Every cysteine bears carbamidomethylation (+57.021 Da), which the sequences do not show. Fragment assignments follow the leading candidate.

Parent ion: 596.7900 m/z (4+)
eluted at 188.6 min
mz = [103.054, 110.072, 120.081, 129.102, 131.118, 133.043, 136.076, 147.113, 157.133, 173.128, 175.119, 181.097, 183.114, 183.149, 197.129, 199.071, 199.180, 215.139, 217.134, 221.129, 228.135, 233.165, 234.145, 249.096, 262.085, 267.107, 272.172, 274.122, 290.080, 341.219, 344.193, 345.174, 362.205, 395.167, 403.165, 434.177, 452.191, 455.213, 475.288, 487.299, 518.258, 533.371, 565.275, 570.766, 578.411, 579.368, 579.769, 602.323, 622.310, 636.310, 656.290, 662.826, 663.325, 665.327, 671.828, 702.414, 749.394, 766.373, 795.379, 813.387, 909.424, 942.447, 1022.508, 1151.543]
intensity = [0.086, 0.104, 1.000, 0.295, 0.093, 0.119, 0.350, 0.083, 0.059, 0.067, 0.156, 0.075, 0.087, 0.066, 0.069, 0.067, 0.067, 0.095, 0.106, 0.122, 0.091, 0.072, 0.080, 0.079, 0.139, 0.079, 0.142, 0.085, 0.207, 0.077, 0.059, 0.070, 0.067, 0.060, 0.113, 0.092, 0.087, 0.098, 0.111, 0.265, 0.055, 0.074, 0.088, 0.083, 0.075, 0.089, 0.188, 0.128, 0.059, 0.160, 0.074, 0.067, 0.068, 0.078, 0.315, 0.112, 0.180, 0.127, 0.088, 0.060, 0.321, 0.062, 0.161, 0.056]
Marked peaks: y1 +R (175.119), y2 +P (272.172), y4 +SK (487.299), y5 +D (602.323), y6 +F (749.394), y7 +C (909.424), y7++ (455.213), y8 +I (1022.508), y9 +E (1151.543), y10++ +C (656.290), b2 +EH (267.107), b3 +Q (395.167), b4 +G (452.191), b5 +I (565.275), b7 +FT (813.387), b2-H2O (249.096), b4-H2O (434.177), b7-H2O (795.379), b8-H2O (942.447), int CE-CO (262.085), int LC (274.122), int CE (290.080), int IFT (362.205), int LCE (403.165), imm. H (110.072), imm. F (120.081), imm. C(cam) (133.043)
Best match: EHQGIFTFLCEICFDSKPR
How sure: 0.90
Elemental formula: C106H158N28O31S2 | Precursor error: +9.2 ppm | Bond coverage: 14 of 18 | Source protein: Zinc finger CCCH domain-containing protein 7B (ZC3H7B, Q9UGR2) | Location: 545-563 | Protein's organism: Homo sapiens | Residues the ladder does not order: E1-H2, F6-T7, F8-L9, S16-K17

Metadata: This sample is of Homo sapiens origin. Conditions of this sample: strain: primary human umbilical vein endothelial cells (HUVEC); material: cells; extract: nuclear protein fraction; treatment: untreated control; method: Q Exactive, data-dependent label-free. Protein cleavage by trypsin. Fragmentation method: HCD.